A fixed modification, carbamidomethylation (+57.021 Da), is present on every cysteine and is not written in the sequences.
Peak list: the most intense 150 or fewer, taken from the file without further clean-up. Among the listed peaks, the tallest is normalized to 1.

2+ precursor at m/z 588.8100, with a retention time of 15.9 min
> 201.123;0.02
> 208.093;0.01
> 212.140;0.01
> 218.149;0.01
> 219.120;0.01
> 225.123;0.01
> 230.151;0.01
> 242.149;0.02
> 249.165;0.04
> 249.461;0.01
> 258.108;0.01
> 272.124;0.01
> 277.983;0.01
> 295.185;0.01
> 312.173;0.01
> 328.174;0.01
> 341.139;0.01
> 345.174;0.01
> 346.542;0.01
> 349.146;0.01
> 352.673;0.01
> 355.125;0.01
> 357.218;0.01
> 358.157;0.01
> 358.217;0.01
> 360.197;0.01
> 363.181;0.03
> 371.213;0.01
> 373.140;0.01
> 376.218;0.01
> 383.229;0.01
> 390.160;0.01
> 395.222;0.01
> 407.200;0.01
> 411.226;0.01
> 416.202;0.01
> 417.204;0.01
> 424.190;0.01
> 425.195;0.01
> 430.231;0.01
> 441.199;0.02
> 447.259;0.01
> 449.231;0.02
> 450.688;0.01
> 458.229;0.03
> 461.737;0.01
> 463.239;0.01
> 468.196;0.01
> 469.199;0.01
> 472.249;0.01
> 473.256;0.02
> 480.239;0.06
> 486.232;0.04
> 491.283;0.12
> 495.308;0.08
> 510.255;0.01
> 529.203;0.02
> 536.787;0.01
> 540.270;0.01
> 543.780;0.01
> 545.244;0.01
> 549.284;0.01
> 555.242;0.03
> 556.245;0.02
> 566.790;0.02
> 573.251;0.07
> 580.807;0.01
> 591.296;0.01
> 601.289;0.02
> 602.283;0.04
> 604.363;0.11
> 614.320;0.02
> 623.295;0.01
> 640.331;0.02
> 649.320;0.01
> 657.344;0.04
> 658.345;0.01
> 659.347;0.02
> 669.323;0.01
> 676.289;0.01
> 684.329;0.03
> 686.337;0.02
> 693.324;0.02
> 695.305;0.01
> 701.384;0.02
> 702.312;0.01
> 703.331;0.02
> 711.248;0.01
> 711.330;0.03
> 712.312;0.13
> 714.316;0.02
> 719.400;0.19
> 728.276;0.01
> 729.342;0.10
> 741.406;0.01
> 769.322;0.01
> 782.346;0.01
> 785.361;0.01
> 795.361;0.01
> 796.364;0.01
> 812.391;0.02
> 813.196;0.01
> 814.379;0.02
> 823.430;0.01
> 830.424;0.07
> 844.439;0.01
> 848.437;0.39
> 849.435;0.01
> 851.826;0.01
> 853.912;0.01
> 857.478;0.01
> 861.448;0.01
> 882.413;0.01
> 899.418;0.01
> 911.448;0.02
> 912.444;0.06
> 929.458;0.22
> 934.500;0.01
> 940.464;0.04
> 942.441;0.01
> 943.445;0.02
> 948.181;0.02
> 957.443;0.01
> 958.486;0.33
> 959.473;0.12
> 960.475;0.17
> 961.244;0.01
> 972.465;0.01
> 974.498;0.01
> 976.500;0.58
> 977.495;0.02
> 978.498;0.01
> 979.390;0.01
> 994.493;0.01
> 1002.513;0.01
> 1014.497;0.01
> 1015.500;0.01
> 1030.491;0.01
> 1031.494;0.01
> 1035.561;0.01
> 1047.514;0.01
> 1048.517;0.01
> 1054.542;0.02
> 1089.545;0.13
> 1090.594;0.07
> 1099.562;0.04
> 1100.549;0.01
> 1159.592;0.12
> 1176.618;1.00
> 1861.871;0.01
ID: SLQEDIKDTK (almost certain)
Elemental formula: C49H85N13O20
Bond coverage: 8 of 9
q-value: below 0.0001
Order not shown by the fragments: S1-L2
Ion assignments: 201.12 is b2 | 230.15 is y2-H2O | 242.15 is int(LQ) | 258.11 is int(QE) | 345.17 is y3-H2O | 360.20 is y6 2+ | 363.18 is y3 | 416.20 is y7-NH3 2+ | 430.23 is a4 | 441.20 is b4-NH3 | 458.23 is b4 | 480.24 is y8-NH3 2+ | 491.28 is y4 | 536.79 is y9-NH3 2+ | 555.24 is b5-H2O | 556.25 is b5-H2O M+1 | 573.25 is b5 | 604.36 is y5 | 658.35 is a6 | 686.34 is b6 | 701.38 is y6-H2O | 719.40 is y6 | 830.42 is y7-H2O | 848.44 is y7 | 849.44 is y7 M+1 | 911.45 is b8-H2O | 912.44 is b8-NH3 | 929.46 is b8 | 958.49 is y8-H2O | 959.47 is y8-NH3 | 976.50 is y8 | 977.50 is y8 M+1 | 978.50 is y8 M+2 | 1002.51 is a9 | 1030.49 is b9 | 1031.49 is b9 M+1 | 1176.62 is p

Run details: Material from Flavobacterium johnsoniae was analysed. Enzyme: trypsin. Spectra from timsTOF Pro.